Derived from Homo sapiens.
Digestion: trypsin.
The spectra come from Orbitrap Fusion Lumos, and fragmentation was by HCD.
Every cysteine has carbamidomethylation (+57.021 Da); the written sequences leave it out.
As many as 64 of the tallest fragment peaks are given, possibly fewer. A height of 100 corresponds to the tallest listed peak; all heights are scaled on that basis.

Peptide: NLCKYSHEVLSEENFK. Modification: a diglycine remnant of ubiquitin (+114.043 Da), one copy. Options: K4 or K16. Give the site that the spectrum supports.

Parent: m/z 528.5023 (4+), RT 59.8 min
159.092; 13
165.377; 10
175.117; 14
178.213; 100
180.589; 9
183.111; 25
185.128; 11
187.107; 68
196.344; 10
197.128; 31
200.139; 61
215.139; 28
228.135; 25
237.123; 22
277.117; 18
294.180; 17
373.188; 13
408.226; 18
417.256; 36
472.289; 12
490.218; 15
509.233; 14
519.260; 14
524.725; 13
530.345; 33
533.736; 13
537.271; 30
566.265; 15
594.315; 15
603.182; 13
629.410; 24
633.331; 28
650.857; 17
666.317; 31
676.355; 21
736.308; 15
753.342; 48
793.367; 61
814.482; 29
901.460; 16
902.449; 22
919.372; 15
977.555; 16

ion(s): y4+ at 537.271, y6+ at 753.342 and b5+ at 793.367 | fits: K4 | does not fit: K16. The modification lies on K4, hence NLCK[GG]YSHEVLSEENFK.

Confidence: 99%
Ions assigned: 200.139: a2+, 793.367: b5+, 753.342: y6+, 666.317: y5+, 537.271: y4+, 228.135: b2+, 408.226: y3+, 294.180: y2+, 736.308: y6-NH3+, 519.260: y4-H2O+, 509.233: b7++